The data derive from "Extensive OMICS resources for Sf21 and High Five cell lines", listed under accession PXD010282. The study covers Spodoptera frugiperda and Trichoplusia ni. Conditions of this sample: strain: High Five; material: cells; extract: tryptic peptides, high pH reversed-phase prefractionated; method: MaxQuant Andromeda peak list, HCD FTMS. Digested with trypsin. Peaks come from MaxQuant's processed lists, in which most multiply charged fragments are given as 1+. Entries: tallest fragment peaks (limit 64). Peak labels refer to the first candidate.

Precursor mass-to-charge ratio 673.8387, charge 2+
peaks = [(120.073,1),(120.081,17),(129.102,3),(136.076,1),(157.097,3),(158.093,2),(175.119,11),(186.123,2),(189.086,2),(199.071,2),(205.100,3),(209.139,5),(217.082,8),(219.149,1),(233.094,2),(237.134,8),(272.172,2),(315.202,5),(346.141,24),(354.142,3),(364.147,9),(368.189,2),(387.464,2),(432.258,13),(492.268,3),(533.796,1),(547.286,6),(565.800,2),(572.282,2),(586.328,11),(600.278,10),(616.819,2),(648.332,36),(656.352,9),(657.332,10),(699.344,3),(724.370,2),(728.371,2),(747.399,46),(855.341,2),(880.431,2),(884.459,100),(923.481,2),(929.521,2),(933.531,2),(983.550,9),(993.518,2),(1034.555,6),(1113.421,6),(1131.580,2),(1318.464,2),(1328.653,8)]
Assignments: 175.119 (y1 +R), 432.258 (y4 +LSG), 547.286 (y5 +D), 648.332 (y6 +T), 747.399 (y7 +V), 884.459 (y8 +H), 492.268 (y9++ +V), 565.800 (y10++ +F), 217.082 (b2 +DT), 364.147 (b3 +F), 600.278 (b5 +VH), 699.344 (b6 +V), 158.093 (y1-NH3), 199.071 (b2-H2O), 346.141 (b3-H2O), 189.086 (a2), 572.282 (a5), 209.139 (internal VH-CO), 237.134 (internal VH), 120.081 (immonium F)
What it could be:
* DTFVHVTDLSGR (99%)
Modified residues: none; Formula: C58H91N17O20; Theoretical neutral mass: 1345.6626 Da; Mass error: +0.2 ppm; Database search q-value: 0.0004; Observed mass: 1345.663 Da; Specificity: one end was not made by the enzyme